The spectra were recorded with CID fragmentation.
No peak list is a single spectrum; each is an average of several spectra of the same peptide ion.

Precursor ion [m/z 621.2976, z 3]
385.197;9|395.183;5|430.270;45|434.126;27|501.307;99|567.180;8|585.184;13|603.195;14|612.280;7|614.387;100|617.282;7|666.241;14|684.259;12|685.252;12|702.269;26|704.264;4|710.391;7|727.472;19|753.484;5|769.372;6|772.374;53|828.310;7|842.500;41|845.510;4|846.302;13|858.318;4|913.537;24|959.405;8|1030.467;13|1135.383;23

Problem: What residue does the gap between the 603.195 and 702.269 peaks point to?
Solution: Observed difference: 99.074. Matching residue: valine (V). Residue mass: 99.068.

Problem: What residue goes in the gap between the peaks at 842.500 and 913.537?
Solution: Gap 71.037: alanine (A), residue mass 71.037.

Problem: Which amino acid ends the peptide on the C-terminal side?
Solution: R, that is, arginine.

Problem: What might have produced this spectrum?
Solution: EC[+57.0215]PDTVSC[+57.0215]ADLLAIAAR
Confidence in the match: secure

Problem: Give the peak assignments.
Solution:
614.387 → y6
501.307 → y5
430.270 → y4
842.500 → y8
434.126 → internal SC[+57.0215]AD
702.269 → b6
913.537 → y9
1135.383 → b10
727.472 → y7
603.195 → b5
585.184 → b5-H2O
684.259 → b6-H2O

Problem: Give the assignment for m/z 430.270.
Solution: m/z: 430.270 | Ion: y4 | Description: the last 4 residues (IAAR), charge 1+

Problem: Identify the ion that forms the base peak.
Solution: What appears at m/z 614.387 is y6, namely the last 6 residues (LAIAAR), charge 1+.

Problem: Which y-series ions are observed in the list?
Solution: y4, y5, y6, y7, y8 and y9.